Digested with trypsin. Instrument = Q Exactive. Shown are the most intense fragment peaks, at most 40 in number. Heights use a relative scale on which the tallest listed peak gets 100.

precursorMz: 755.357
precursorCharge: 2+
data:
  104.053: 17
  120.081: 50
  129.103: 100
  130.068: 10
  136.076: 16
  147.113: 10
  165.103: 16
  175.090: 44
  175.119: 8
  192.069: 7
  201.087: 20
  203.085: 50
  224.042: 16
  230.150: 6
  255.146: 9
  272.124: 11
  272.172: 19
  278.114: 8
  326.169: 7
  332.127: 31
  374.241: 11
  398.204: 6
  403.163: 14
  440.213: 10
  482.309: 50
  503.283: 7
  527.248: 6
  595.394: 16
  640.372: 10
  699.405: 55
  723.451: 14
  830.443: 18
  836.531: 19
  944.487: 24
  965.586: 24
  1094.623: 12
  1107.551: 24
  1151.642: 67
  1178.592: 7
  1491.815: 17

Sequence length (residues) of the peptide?
13 residues long.

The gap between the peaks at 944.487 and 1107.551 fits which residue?
The residue matching the gap of 163.064 is tyrosine (Y), residue mass 163.063.

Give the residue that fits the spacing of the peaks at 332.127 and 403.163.
Peak-to-peak difference 71.036; matches alanine (A), residue mass 71.037.

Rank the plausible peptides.
  MAEAYNMPVENIK (99%)

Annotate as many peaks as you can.
y1 +K 147.113, y3 +NI 374.241, y4 +E 503.283, y6 +PV 699.405, y7 +M 830.443, y8 +N 944.487, y9 +Y 1107.551, y10 +A 1178.592, b2 +MA 203.085, b3 +E 332.127, b4 +A 403.163, y1-18 129.103, a2 175.090, int AEA 272.124, int PVE 326.169, int PVEN 440.213, M immonium 104.053, Y immonium 136.076

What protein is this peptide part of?
Trigger factor (tig, P80698), residues 386 to 398.